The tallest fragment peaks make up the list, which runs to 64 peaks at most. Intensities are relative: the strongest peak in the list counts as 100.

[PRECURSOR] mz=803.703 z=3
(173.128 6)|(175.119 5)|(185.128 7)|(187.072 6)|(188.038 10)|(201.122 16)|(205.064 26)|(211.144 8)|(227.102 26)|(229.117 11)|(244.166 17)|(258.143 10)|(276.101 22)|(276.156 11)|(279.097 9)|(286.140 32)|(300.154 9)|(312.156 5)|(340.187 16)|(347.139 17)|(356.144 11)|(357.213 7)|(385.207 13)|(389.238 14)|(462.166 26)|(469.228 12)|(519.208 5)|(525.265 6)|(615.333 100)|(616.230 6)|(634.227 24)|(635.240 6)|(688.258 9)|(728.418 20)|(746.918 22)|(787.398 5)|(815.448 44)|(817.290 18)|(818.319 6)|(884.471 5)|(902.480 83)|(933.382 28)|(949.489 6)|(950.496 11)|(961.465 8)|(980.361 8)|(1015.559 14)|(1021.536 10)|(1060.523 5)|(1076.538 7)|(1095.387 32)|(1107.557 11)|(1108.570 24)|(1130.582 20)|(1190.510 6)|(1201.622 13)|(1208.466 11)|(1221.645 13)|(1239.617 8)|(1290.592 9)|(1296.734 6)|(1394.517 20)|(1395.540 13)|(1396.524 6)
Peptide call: GM[Oxidation]AADPEEYDLADLSSLPEIEK [confident, 99%]
Elemental formula: C103H161N23O41S
Theoretical neutral mass: 2408.0941 Da
Explained intensity: 66%
From protein: NADPH--cytochrome P450 reductase (POR, Q3SYT8)
Residues: 109-130
Measured neutral mass: 2408.087 Da
Residues the ladder does not order: G1-M2, P6-E7, P18-E19, E21-K22
Peak annotations: {"173.13": "int. LS-CO", "185.13": "int. LA", "201.12": "int. LS", "205.06": "b2", "211.14": "int. LP", "227.10": "int. PE", "229.12": "int. DL", "258.14": "y2-H2O", "276.10": "b3", "276.16": "y2", "279.10": "int. YD", "300.15": "int. DLA", "340.19": "int. LPE", "347.14": "b4", "356.14": "int. PEE", "389.24": "y3", "462.17": "b5", "469.23": "int. PEIE", "519.21": "int. PEEY", "615.33": "y5", "688.26": "b7", "728.42": "y6", "815.45": "y7", "817.29": "b8", "884.47": "y8-H2O", "902.48": "y8", "980.36": "b9", "1015.56": "y9", "1095.39": "b10", "1130.58": "y10", "1201.62": "y11", "1208.47": "b11", "1394.52": "b13"}
Looks chimeric with: ADVVISAFGSVLSDPK, 2+, precursor 802.93. Ions: b2 187.07, y2 244.17, b3 286.14, b4 385.21, y9 949.49, y11 1107.56

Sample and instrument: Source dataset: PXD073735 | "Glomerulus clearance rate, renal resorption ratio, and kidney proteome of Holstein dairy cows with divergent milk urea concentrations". Biological source: Bos taurus. Sample conditions: strain: German Holstein; material: kidney cortex and medulla; medium: total mixed ration, 15% crude protein. Protein cleavage by trypsin. MS instrument: Q Exactive HF.